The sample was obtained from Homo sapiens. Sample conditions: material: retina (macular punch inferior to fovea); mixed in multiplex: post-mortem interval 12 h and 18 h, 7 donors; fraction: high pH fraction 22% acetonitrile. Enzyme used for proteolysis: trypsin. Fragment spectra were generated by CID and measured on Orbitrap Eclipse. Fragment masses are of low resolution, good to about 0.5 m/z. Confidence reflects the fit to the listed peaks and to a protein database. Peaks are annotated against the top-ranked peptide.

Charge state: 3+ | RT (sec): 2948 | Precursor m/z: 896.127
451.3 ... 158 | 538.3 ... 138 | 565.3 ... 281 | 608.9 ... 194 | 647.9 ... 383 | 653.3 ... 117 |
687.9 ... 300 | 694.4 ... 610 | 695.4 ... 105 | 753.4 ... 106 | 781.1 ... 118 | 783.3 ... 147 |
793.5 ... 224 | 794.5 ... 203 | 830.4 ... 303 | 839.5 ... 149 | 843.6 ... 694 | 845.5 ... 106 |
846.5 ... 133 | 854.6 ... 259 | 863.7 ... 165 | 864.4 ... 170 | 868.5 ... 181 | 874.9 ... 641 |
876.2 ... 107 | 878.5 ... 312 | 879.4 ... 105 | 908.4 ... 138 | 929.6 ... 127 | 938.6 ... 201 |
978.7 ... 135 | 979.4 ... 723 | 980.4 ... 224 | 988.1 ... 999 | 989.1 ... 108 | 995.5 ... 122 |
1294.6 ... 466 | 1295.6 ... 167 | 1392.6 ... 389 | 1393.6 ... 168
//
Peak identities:
y1 +K[+304.2071] 451.3
y2 +N 565.3
y3 +E 694.4
y4 +V 793.5
y6 +TT 995.5
y9 +PAM 1294.6
y9²⁺ 647.9
y14²⁺ 854.6
b3 +[+304.2071]-STC[+57.0215] 653.3
b6 +PSA 908.4
b7 +A 979.4
b12 1392.6
b14²⁺ +PA 781.1
b15²⁺ +M 846.5
y12-H2O²⁺ 753.4
y14-H2O²⁺ 845.5
b10-H2O²⁺ 608.9
b12-H2O²⁺ 687.9
b17-H2O²⁺ 938.6
b18-H2O²⁺ 988.1
y3 13C 695.4
b7 13C 980.4
y9 13C 1295.6
b12 13C 1393.6
Potential peptides: {"[+304.2071]-STC[+57.0215]PSAAPSASAPAMTTVENK[+304.2071]": 0.90}
Calculated monoisotopic mass: 2685.3599 Da; Intensity explained: 64%; Backbone bonds with an ion: 10 of 20; From protein: Cytospin-A (SPECC1L, Q69YQ0); Species: Homo sapiens; Order not shown by the fragments: S1-C3, P4-A6, P8-A12, P13-A14